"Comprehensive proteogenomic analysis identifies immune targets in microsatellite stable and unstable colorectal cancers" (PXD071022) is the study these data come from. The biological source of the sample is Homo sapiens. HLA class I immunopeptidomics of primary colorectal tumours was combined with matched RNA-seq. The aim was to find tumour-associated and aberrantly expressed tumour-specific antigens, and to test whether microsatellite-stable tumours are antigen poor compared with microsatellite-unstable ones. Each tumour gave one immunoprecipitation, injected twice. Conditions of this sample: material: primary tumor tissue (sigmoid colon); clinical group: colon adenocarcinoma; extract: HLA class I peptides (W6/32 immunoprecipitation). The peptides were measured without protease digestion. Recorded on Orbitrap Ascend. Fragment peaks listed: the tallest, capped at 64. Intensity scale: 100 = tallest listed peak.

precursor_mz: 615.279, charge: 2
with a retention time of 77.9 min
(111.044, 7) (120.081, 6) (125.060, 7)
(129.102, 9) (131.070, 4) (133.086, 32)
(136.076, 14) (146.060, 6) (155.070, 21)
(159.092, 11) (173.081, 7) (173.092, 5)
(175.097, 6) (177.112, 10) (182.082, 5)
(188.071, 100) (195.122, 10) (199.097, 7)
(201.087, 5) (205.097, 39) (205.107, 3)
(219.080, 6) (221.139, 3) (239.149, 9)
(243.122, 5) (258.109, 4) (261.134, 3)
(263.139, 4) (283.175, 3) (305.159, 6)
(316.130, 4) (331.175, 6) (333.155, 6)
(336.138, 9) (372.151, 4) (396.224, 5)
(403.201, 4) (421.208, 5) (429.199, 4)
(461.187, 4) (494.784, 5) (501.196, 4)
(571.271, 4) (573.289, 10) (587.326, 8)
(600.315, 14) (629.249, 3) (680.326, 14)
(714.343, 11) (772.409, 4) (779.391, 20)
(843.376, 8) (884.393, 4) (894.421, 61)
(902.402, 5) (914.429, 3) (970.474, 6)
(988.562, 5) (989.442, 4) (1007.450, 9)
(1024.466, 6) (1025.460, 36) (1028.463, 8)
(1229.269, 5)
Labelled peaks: 894.421 -> b8+; 205.097 -> y1+; 1025.460 -> b9+; 779.391 -> b7+; 680.326 -> b6+; 136.076 -> immonium Y; 159.092 -> immonium W; 336.138 -> y2+; 1007.450 -> b9-H2O+; 421.208 -> b3+; 403.201 -> b3-H2O+
Best candidate: KEYSTAVDMW
How sure: almost certain, 99%
Elemental formula: C55H80N12O18S | Share of listed intensity explained: 33% | Bond coverage: 5 of 9 | Measured neutral mass: 1228.543 Da